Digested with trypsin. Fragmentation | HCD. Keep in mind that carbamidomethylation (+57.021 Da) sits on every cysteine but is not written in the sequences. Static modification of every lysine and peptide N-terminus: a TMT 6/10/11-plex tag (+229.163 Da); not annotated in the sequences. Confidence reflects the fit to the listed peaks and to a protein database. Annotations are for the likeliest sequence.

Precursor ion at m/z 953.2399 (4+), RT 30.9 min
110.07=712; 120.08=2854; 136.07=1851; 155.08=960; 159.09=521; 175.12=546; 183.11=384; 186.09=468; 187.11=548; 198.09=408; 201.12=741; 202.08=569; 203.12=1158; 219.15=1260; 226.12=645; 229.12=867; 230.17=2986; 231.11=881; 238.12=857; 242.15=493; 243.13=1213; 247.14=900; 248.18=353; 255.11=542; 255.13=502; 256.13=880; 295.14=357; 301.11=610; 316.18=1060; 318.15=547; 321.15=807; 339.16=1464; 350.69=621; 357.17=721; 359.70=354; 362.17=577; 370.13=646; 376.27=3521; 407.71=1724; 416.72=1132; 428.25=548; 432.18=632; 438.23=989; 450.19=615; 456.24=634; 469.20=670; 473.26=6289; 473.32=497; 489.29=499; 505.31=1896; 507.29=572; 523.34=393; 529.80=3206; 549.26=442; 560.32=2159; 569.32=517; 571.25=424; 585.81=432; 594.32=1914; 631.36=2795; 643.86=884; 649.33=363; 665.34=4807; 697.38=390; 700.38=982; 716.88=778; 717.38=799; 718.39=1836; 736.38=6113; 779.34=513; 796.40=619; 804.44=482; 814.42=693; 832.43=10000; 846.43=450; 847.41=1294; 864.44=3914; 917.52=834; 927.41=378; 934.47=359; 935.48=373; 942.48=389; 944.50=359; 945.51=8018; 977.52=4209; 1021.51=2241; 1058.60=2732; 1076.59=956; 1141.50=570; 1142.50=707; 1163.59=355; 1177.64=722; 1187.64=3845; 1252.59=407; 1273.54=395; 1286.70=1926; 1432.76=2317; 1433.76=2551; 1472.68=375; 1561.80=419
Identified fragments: 120.08 -> imm(F) | 155.08 -> int. PG | 183.11 -> int. TV-H2O | 186.09 -> int. GQ | 187.11 -> int. SV | 201.12 -> int. TV | 202.08 -> int. SN | 203.12 -> int. VM-CO | 219.15 -> int. VF-CO | 229.12 -> int. EV | 230.17 -> cleaved tag | 231.11 -> int. VM | 238.12 -> int. PGT-H2O | 242.15 -> int. LQ | 243.13 -> int. IE | 247.14 -> int. VF | 256.13 -> int. PGT | 301.11 -> int. DGQ | 318.15 -> int. SVM | 357.17 -> int. PGTT | 362.17 -> int. FVD | 376.27 -> y1 | 428.25 -> int. SNLI | 456.24 -> int. PGTTV | 489.29 -> b3 | 505.31 -> y2 | 560.32 -> b4 | 569.32 -> int. PGTTVL | 631.36 -> b5 | 665.34 -> y3 | 700.38 -> b6-H2O | 716.88 -> y11(2+) | 717.38 -> y11(2+) M+1 | 718.39 -> b6 | 736.38 -> y4 | 804.44 -> a7 | 814.42 -> b7-H2O | 832.43 -> b7 | 846.43 -> y5-H2O | 847.41 -> y5-NH3 | 864.44 -> y5 | 917.52 -> a8 | 945.51 -> b8 | 977.52 -> y6 | 1058.60 -> b9 | 1076.59 -> y7 | 1177.64 -> y8 | 1187.64 -> b10 | 1286.70 -> b11 | 1432.76 -> y11 | 1433.76 -> b12 | 1561.80 -> y12
Best match: TGTAASNLIEVFVDGQSVMVEPGTTVLQACEK
ID confidence: confident
Modified residues: only the fixed ones; Calculated monoisotopic mass: 3808.9633 Da; Intensity explained: 70%; Cleavages seen: 20 of 31; Precursor neutral mass: 3808.930 Da; Peptide ends: one end was not made by the enzyme